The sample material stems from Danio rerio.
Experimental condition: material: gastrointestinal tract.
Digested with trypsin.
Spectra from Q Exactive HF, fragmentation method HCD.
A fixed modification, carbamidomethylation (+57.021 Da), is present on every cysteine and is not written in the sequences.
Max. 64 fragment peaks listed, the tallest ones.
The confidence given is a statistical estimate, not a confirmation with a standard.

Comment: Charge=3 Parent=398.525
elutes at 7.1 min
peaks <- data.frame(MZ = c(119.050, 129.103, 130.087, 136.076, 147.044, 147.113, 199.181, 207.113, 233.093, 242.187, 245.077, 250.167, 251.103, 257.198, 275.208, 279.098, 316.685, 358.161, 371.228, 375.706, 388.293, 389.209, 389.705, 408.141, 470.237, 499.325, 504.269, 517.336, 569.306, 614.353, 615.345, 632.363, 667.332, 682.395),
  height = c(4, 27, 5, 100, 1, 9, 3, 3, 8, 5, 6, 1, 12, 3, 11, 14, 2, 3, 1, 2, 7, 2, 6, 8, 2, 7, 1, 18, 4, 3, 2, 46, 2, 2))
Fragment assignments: none made
Sequence: no peptide assigned